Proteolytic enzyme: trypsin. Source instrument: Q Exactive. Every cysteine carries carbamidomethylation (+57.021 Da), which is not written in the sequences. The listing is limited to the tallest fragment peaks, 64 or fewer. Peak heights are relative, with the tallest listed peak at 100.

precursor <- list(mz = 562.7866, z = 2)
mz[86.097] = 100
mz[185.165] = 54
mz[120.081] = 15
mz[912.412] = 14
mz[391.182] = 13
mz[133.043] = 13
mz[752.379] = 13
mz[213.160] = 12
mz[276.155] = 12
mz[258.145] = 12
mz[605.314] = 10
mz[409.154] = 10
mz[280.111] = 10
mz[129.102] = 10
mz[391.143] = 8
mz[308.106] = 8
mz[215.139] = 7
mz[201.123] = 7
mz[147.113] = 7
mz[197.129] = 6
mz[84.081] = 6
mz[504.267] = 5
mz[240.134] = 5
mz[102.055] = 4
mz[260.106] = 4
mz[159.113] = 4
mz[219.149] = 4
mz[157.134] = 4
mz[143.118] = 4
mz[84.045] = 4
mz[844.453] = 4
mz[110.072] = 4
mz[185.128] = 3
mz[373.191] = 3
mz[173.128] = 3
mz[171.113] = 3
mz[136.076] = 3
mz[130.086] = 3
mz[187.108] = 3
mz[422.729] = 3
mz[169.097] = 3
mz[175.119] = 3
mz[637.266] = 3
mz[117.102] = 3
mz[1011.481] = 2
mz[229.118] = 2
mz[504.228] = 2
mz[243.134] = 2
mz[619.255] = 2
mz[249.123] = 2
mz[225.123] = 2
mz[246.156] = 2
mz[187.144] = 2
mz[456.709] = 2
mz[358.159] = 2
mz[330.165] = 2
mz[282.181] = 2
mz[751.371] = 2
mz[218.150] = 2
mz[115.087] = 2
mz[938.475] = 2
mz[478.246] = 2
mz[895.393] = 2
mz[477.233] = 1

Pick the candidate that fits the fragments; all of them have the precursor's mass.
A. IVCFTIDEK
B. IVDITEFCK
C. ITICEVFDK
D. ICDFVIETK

Choice A (IVCFTIDEK).

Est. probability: 99%
Peak labels:
ion	m/z
immonium E-H2O	84.045
immonium K-NH3	84.081
immonium L/I	86.097
immonium E	102.055
immonium F	120.081
y1-H2O+	129.102
y1-NH3+	130.086
immonium C(cam)	133.043
y1+	147.113
a2+	185.165
TI-CO internal	187.144
TI-H2O internal	197.129
ID-CO internal	201.123
b2+	213.160
TI internal	215.139
ID internal	229.118
FT internal	249.123
y2-H2O+	258.145
VC internal	260.106
y2+	276.155
CF-CO internal	280.111
CF internal	308.106
TID internal	330.165
IDE internal	358.159
b3+	373.191
CFT-H2O internal	391.143
y3+	391.182
CFT internal	409.154
y7++	456.709
FTID internal	477.233
y4+	504.267
y5+	605.314
y6+	752.379
y7-NH3+	895.393
y7+	912.412
y8+	1011.481